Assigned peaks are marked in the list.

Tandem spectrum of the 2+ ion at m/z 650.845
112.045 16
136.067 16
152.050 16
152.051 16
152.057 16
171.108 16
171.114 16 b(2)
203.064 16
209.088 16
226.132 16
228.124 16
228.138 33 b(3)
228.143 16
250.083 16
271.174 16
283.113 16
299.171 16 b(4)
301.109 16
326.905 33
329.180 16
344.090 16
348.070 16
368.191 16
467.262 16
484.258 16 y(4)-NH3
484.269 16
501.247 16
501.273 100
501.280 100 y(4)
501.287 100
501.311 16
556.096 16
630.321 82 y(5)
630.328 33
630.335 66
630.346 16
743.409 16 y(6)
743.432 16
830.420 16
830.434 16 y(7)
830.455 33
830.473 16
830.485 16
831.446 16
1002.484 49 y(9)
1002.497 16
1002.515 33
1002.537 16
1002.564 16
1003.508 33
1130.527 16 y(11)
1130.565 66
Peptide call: VAGAGDSLEPQTR 90%
PTMs: none; Bond coverage: 7 of 12; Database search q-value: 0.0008; Protein match: TOG domain-containing protein (CHLRE_14g633750v5, A0A2K3CZ10); Position in protein: 277-289; Taxon: Chlamydomonas reinhardtii; Residues the ladder does not order: V1-A2, G5-D6, P10-R13

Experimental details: Sample organism: Chlamydomonas reinhardtii. Peptides were produced with trypsin as the protease. The mass spectrometer used for acquisition was TripleTOF 5600.